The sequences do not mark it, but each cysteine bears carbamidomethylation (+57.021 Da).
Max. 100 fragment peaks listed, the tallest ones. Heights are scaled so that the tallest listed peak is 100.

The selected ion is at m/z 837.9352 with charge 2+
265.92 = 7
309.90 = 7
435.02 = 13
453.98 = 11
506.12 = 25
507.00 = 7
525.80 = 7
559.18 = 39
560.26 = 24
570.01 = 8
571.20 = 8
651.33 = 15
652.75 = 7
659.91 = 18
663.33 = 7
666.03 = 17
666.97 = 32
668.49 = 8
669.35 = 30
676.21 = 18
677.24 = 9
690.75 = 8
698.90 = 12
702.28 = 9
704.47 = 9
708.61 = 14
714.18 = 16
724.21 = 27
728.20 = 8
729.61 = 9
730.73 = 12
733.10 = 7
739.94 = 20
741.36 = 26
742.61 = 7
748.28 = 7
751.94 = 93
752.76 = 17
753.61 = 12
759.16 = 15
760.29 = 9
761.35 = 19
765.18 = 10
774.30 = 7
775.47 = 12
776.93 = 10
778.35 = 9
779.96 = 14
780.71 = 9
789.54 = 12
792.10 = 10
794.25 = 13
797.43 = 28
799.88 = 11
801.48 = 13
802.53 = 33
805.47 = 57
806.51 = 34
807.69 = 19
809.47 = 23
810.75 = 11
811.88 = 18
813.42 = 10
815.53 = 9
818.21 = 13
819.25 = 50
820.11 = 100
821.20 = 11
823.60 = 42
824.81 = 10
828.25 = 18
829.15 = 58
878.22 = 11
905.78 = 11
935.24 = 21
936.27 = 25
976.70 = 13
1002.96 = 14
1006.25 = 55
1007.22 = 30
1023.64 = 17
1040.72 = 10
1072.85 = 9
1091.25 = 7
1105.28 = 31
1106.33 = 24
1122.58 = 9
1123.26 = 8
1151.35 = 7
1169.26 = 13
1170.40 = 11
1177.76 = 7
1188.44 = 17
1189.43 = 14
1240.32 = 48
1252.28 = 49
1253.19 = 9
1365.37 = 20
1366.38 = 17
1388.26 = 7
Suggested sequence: ATHIM[Oxidation]VATGTGIAPYR
Confidence in the match: near certain, 98%
Could also be: none in contention
Formula: C73H119N21O22S | Error: -0.0 ppm | Bonds covered: 10 of 15 | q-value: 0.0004
Matched peaks: 751.94 [y14^2+] | 829.15 [precursor-H2O^2+] | 1006.25 [y10] | 1252.28 [y12] | 1240.32 [b13] | 802.53 [y15^2+] | 1105.28 [y11] | 1007.22 [y10 isotope] | 506.12 [y4] | 1106.33 [y11 isotope] | 935.24 [y9] | 1365.37 [y13] | 739.94 [b7] | 676.21 [y6] | 1366.38 [y13 isotope] | 759.16 [y7-H2O] | 435.02 [y3] | 1169.26 [b12] | 1170.40 [b12 isotope] | 760.29 [y7-H2O isotope] | 677.24 [y6 isotope] | 1253.19 [y12 isotope] | 570.01 [b5] | 507.00 [y4 isotope] | 309.90 [b3] | 1151.35 [b12-H2O]

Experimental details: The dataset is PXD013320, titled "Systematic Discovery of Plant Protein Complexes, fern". In terms of species, the sample is from Ceratopteris richardii. Conditions of this sample: run type: fraction series; material: frond extract; extract: native extract, size exclusion chromatography. Digested with trypsin. Analysis was carried out on Orbitrap Fusion. Fragment masses are of low resolution, good to about 0.5 m/z.